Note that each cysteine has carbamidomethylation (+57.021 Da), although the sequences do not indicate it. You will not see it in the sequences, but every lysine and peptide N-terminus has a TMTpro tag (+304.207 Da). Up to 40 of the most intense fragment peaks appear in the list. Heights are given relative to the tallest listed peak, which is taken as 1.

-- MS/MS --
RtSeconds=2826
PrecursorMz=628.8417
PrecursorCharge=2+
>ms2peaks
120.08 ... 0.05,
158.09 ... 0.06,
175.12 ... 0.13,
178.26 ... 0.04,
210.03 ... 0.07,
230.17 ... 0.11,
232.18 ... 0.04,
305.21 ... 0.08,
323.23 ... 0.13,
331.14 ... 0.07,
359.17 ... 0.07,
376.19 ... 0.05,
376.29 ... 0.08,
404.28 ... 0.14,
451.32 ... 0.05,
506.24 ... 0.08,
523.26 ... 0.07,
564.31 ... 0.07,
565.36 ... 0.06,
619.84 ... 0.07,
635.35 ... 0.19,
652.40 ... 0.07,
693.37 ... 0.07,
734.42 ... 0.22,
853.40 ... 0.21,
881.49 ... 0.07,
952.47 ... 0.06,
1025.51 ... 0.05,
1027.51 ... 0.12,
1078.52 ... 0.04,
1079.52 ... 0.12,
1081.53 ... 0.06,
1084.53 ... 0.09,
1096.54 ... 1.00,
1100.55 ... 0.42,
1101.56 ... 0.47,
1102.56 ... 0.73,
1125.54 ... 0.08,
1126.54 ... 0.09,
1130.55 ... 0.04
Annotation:
175.12 y_1 +R
376.19 y_4 +GGS
523.26 y_5 +F
693.37 y_7 +AV
853.40 y_8 +C
404.28 b_1 +V
564.31 b_2 +C
635.35 b_3 +A
734.42 b_4 +V
881.49 b_5 +F
158.09 y_1-NH3
359.17 y_4-NH3
506.24 y_5-NH3
376.29 a_1
619.84 parent-H2O++
331.14 int(CAV)
120.08 immonium F
305.21 cleaved tag
Best hit: VCAVFGGSR
Match probability: 0.99
Competing matches: none close
Mods: only the fixed ones
Chemical formula: C48[13C]7H90N14[15N]2O15S
Calculated mass: 1255.6668 Da
Precursor mass error: +1.6 ppm
Intensity explained: 31%
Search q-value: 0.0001
Protein match: 3-oxoacyl-[acyl-carrier-protein] reductase (Cbr4, Q91VT4)
Residues: 4-12
Protein's organism: Mus musculus
Measured neutral mass: 1255.669 Da

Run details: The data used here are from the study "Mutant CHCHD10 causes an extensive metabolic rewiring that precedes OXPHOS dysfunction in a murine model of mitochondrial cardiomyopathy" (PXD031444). The specimen is from Mus musculus. Experimental condition: material: heart. The sample was digested using trypsin. Measured on Orbitrap Fusion Lumos (HCD).